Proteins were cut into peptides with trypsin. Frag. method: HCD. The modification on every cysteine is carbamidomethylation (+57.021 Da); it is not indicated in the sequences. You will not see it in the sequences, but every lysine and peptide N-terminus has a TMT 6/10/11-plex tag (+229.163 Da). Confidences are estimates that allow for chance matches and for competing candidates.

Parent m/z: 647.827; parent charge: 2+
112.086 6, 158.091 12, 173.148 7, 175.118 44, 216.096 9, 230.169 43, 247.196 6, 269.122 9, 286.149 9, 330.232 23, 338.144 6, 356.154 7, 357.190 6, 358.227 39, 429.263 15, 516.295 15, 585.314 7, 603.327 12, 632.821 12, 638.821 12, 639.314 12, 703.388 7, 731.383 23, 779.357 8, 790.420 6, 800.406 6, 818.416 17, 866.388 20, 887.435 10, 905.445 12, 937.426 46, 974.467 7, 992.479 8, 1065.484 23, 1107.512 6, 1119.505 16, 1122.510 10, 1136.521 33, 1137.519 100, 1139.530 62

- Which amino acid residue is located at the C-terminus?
  R = arginine.

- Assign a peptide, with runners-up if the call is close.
  QASSQSSSQR - 99%

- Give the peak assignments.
  175.118 y1
779.357 y7
866.388 y8
937.426 y9
358.227 b1
429.263 b2
516.295 b3
603.327 b4
731.383 b5
818.416 b6
905.445 b7
992.479 b8
158.091 y1-NH3
286.149 y2-NH3
585.314 b4-H2O
800.406 b6-H2O
887.435 b7-H2O
974.467 b8-H2O
330.232 a1
703.388 a5
790.420 a6
638.821 p-H2O^2+
639.314 p-NH3^2+
216.096 SQ internal
112.086 imm(R-NH3)
230.169 tag ion

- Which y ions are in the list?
  y1, y7, y8 and y9.

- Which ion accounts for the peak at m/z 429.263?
  It is b2 at m/z 429.263: the first 2 residues (QA), charge 1+.

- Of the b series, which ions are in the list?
  b1, b2, b3, b4, b5, b6, b7 and b8.

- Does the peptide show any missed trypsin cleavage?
  Zero missed sites.